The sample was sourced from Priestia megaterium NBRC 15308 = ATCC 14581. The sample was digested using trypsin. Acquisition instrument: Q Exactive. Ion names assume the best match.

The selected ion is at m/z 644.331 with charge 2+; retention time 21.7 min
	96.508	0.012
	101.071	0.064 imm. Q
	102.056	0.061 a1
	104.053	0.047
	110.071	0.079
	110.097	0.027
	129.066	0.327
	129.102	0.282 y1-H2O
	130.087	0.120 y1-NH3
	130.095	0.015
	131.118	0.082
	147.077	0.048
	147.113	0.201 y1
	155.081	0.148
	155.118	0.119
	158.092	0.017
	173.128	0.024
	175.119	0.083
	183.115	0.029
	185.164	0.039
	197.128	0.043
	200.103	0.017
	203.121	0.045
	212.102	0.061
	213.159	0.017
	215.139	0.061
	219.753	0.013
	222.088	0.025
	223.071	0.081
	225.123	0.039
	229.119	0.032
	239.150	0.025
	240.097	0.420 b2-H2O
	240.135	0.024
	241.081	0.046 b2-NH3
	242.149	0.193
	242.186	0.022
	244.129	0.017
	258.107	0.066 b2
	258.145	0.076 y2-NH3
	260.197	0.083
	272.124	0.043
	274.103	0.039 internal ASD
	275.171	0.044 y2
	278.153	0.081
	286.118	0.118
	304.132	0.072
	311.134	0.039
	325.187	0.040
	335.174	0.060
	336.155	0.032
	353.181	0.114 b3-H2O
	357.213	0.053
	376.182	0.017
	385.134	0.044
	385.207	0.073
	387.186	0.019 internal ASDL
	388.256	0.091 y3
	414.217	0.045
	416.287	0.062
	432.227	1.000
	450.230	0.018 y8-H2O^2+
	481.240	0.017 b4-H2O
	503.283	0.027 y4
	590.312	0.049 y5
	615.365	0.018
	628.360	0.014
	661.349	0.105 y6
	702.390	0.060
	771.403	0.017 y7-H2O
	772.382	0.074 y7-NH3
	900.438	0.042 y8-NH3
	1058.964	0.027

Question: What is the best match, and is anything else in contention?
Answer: EQLQQASDLQK
Est. probability: 0.99

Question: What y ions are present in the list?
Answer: y1, y2, y3, y4, y5 and y6.

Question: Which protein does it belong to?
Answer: Nuclease SbcCD subunit C (BG04_2934, A0A0B6ALL3), residues 351 to 361.